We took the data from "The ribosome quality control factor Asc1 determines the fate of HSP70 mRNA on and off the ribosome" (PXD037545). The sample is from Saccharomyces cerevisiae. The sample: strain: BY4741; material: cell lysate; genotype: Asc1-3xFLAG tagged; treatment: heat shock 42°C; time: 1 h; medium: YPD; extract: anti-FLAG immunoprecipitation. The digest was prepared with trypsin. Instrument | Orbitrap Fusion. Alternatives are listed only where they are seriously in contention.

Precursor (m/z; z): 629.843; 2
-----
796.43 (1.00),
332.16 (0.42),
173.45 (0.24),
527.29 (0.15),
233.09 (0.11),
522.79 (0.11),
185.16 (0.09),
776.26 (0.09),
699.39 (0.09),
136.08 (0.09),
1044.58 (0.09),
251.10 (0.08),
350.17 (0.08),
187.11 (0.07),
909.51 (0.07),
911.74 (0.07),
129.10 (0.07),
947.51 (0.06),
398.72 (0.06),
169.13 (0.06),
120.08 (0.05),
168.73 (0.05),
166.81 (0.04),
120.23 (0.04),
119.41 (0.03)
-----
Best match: YSVIPTAPPSAR, 0.90
PTMs: none
Backbone bonds with an ion: 5 of 11
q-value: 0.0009
Observed mass: 1257.671 Da
Peak identities:
| m/z | ion |
|---|---|
| 136.08 | imm(Y) |
| 187.11 | int. SV |
| 233.09 | b2-H2O |
| 251.10 | b2 |
| 332.16 | b3-H2O |
| 350.17 | b3 |
| 398.72 | y8 2+ |
| 527.29 | y5 |
| 699.39 | y7 |
| 796.43 | y8 |
| 909.51 | y9 |